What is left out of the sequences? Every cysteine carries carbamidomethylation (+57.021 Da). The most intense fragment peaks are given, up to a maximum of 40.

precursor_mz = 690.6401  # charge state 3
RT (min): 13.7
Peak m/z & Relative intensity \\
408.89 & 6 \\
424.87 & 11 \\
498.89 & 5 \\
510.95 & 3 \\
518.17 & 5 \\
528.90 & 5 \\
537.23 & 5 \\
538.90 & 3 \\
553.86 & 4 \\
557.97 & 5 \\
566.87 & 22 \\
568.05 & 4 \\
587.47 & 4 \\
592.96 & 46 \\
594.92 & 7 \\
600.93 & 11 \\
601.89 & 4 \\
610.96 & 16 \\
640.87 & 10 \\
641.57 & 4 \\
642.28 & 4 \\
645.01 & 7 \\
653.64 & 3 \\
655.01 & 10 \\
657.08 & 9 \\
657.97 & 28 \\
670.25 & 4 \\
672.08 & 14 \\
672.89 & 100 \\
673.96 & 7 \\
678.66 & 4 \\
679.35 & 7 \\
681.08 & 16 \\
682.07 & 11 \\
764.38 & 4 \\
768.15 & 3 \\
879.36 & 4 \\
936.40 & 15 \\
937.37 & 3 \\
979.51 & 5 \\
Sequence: ERDHTVSATHGDMDQNTR
Match probability: 0.90
Not ruled out: none
Theoretical neutral mass: 2068.8981 Da
Precursor error: +0.2 ppm
Share of listed intensity explained: 15%
Bond coverage: 4 of 17
Protein match: RNA helicase (CHLRE_06g298650v5, A0A2K3DQS2)
Taxon: Chlamydomonas reinhardtii
Order not shown by the fragments: E1-T9, G11-D12, M13-D14, Q15-R18
Fragment annotation: 518.17 is y4; 764.38 is y6; 936.40 is y8; 537.23 is y9²⁺; 657.97 is y12-H2O²⁺; 979.51 is b9-H2O; 937.37 is y8 M+1

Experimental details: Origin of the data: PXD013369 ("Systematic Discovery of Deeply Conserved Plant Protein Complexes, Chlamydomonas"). Sample: Chlamydomonas reinhardtii. Sample conditions: run type: fraction series; material: whole cells; fraction: 50. Digestion protease: trypsin. MS2 fragmentation method: CID. Fragment tolerance: 0.5 m/z.